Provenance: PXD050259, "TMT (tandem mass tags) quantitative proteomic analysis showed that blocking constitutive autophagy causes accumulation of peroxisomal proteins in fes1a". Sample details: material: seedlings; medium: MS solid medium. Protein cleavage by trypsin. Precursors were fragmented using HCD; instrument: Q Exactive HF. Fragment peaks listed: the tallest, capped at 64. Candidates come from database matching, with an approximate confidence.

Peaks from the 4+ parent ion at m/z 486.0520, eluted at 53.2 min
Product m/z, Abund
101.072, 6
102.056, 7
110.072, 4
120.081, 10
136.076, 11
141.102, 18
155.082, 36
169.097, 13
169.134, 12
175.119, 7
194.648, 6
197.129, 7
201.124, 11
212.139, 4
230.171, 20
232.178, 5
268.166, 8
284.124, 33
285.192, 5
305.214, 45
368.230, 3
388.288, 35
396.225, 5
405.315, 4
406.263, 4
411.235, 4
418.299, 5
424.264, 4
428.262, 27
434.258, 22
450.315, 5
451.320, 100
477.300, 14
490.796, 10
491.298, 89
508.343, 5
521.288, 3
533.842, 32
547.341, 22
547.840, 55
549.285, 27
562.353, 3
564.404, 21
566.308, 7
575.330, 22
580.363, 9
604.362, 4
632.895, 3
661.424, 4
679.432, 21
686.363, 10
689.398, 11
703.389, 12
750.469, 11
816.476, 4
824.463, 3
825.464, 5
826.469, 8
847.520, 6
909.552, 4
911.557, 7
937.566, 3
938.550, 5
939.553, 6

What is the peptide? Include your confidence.
[+304.2071]-EDK[+304.2071]LPADLK[+304.2071]
How sure: 0.99

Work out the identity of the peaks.
102.056: immonium E | 141.102: internal-PA-CO | 169.097: internal-PA | 284.124: internal-PAD | 305.214: whole tag | 406.263: a(1) | 424.264: y(5)^2 | 434.258: b(1) | 451.320: y(1) | 491.298: b(3)^2 | 521.288: a(2) | 547.840: b(4)^2 | 549.285: b(2) | 564.404: y(2) | 661.424: y(3)-H2O | 679.432: y(3) | 689.398: b(7)^2 | 750.469: y(4) | 847.520: y(5)

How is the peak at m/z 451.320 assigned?
m/z 451.320 is assigned as y(1), that is, the last residue (K), charge 1+.

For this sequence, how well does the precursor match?
Compared with the calculated m/z (486.0514), the error amounts to +1.3 ppm.